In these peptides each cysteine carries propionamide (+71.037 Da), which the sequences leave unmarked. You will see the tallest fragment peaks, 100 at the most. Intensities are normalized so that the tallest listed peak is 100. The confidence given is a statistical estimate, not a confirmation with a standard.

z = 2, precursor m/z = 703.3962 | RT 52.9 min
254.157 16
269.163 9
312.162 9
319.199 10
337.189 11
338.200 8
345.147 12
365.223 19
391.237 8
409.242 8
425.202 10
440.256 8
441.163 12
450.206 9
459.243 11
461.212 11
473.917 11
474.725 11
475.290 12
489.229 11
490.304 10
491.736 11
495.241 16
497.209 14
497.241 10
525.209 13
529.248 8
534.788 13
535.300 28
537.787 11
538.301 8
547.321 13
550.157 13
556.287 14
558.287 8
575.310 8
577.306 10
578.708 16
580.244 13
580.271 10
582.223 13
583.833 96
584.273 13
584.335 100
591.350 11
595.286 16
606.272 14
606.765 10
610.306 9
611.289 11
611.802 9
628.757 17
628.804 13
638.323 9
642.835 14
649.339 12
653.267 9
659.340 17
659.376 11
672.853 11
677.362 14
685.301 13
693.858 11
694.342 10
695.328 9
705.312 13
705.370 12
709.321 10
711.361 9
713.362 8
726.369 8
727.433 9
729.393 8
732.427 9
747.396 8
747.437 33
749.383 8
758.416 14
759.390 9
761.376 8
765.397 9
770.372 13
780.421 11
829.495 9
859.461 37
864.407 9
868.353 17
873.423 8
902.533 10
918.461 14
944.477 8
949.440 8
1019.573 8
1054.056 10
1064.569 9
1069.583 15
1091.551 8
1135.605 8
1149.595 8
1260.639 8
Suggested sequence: (-18.01)-EKPPITVVGDVGGR - 35%
Neutral mass: 1404.778 Da
Explained peaks:
* 337.19 = b(3)
* 365.22 = b(7)-H2O++
* 409.24 = internal-PPIT
* 535.30 = y(11)++
* 547.32 = b(5)
* 575.31 = y(12)-NH3++
* 583.83 = y(12)++
* 584.34 = y(12)++ isotope
* 659.34 = y(7)
* 747.44 = b(7)
* 758.42 = y(8)
* 829.50 = b(8)-NH3
* 859.46 = y(9)
* 1069.58 = y(11)

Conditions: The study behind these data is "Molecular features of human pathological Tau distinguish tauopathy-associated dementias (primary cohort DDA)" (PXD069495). The sample originates from Homo sapiens. The sample: material: cerebral cortex; clinical group: chronic traumatic encephalopathy; extract: sarkosyl-insoluble fraction. Cleavage enzyme: trypsin. MS/MS acquired on timsTOF Pro.